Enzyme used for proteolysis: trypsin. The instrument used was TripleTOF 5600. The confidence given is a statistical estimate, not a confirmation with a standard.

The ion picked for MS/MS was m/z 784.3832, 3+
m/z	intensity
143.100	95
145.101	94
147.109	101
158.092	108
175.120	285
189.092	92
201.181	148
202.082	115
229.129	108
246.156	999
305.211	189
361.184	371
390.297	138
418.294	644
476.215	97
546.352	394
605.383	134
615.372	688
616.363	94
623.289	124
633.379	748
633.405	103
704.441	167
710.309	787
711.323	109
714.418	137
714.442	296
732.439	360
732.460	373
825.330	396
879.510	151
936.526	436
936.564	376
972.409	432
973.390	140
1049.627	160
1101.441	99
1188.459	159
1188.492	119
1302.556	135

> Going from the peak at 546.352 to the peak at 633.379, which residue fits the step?
Taking the difference yields 87.027, in agreement with serine (S), residue mass 87.032.

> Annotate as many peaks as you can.
158.092	y1-NH3
175.120	y1
202.082	internal NS
229.129	y2-NH3
246.156	y2
305.211	cleaved tag
361.184	y3
390.297	a1
418.294	b1
476.215	y4
546.352	b2
605.383	a3
615.372	b3-H2O
616.363	b3-NH3
623.289	y5
633.379	b3
710.309	y6
714.442	b4-H2O
732.460	b4
825.330	y7
879.510	b5
936.564	b6
972.409	y8
1049.627	b7
1101.441	y9
1188.492	y10

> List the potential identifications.
[iTRAQ8plex]-LQSVFGLNSEFDSFDDAR
How sure: almost certain

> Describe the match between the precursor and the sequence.
Expected m/z 784.3867; deviation -4.5 ppm.